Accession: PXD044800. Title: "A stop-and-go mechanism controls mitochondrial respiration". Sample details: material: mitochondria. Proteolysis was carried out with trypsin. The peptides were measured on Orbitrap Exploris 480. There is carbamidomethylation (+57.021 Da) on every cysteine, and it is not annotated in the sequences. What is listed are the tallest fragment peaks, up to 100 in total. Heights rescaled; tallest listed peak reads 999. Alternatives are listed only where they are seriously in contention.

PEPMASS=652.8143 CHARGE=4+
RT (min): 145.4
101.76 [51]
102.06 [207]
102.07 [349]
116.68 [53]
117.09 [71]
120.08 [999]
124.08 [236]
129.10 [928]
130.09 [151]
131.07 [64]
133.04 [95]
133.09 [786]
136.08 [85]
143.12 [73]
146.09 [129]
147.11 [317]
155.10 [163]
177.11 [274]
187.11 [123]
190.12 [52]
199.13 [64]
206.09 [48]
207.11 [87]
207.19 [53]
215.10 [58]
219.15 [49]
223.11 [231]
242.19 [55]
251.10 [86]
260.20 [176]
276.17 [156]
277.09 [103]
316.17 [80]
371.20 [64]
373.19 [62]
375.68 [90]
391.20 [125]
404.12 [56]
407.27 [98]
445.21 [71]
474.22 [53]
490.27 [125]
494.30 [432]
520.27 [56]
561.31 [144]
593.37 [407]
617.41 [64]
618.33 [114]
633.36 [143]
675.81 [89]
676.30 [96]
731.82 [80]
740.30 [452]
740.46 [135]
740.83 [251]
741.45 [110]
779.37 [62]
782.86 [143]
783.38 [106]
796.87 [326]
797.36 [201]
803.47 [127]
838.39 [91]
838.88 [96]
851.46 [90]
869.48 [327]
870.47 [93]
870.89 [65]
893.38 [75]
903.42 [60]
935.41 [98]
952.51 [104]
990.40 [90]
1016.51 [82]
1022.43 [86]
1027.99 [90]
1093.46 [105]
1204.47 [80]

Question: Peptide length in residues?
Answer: 22 residues in total.

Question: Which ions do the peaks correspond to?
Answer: Imm-E at 102.06, Imm-F at 120.08, y1-H2O at 129.10, y1-NH3 at 130.09, Imm-C(cam) at 133.04, y1 at 147.11, y2-H2O at 242.19, y2 at 260.20, b2 at 276.17, b3-H2O at 373.19, b3 at 391.20, int AGCD at 404.12, y3 at 407.27, b4 at 490.27, y4 at 494.30, b5 at 561.31, y5 at 593.37, b6 at 618.33, b12++ at 675.81, b13-NH3++ at 731.82, b14++ at 796.87, y7-H2O at 851.46, y7 at 869.48, b8 at 893.38, y8-CH4SO at 952.51, y8 at 1016.51, b9 at 1022.43, b10 at 1093.46

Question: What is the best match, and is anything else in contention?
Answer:
  FKDVAGCDEAKEEIM[+15.9949]EFVSFLK: 0.99